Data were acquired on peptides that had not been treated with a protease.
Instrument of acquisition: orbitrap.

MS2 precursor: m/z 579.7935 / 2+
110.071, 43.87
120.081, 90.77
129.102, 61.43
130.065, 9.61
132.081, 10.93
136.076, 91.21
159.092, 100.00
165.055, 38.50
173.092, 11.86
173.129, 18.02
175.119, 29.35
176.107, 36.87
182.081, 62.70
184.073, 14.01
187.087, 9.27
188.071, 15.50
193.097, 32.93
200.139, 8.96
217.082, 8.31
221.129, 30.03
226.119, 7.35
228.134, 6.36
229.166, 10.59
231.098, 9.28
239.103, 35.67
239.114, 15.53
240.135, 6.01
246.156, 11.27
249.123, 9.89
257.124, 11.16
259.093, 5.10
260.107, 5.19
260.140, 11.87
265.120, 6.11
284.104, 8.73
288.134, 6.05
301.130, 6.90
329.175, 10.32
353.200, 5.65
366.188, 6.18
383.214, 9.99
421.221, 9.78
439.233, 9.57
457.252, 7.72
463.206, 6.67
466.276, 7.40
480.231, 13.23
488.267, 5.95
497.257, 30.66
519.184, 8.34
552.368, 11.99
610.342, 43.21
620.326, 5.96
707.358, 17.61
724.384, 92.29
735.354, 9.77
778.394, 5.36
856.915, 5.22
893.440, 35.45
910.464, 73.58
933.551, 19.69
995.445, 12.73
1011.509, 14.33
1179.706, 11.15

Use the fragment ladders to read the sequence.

The precursor is at m/z 579.7935, its charge is 2+, and its neutral mass is 1157.572 Da.

We read the y series from the C-terminus, starting from water plus a proton (19.018):
y1 175.119: +156.101 = R
y2 246.156: +71.037 = A
y3 383.214: +137.058 = H
y4 497.257: +114.043 = N
y5 610.342: +113.085 = L/I
y6 724.384: +114.042 = N
y7 910.464: +186.080 = W
y8 1011.509: +101.045 = T
What remains between the final y ion and the whole peptide (MH+)? 147.07 = F

Sequence matched: FTWNINHAR (theoretical mass 1157.573 Da). Note that the steps do not separate L from I.

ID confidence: near certain, 99%
Matched peaks: 175.119 -> y1, 246.156 -> y2, 383.214 -> y3, 497.257 -> y4, 610.342 -> y5, 724.384 -> y6, 910.464 -> y7, 1011.509 -> y8, 249.123 -> b2, 366.188 -> y3-NH3, 480.231 -> y4-NH3, 707.358 -> y6-NH3, 893.440 -> y7-NH3, 221.129 -> a2, 200.139 -> int NI-CO, 228.134 -> int NI, 260.140 -> int TW-CO, 288.134 -> int TW, 301.130 -> int WN, 110.071 -> Imm-H, 120.081 -> Imm-F, 159.092 -> Imm-W